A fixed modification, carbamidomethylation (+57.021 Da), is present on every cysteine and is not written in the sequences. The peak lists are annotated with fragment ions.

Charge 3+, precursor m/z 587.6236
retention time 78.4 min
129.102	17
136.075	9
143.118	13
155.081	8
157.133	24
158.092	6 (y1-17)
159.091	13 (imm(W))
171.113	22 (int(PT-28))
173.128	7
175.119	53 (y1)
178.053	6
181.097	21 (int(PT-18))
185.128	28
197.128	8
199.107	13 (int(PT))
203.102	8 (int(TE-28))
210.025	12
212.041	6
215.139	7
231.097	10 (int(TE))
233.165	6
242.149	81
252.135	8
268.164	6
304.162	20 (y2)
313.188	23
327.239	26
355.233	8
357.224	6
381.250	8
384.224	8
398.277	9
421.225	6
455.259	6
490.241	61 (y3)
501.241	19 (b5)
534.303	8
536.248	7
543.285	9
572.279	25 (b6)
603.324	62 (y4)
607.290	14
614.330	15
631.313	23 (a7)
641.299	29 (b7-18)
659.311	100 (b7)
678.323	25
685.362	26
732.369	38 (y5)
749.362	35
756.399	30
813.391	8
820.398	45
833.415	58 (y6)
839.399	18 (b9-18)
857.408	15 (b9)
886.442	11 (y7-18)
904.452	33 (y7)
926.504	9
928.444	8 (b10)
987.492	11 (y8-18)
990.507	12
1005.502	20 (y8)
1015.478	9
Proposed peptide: GSRAEASPTATELWER
Probability: 0.99
Modified residues: none
Molecular formula: C74H117N23O27
Calculated monoisotopic mass: 1759.8489 Da
Cleavages seen: 11 of 15
Source protein: Methyltransferase domain-containing protein (LtaPh_3402200, A0A640KX16)
Protein positions: 617-632
Organism: Leishmania tarentolae

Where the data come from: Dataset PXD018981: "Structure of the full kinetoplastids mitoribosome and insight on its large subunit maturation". Species listed for the study: Leishmania tarentolae and Trypanosoma cruzi cruzi. Protease for the digest: trypsin. MS instrument: Q Exactive | fragmentation: HCD.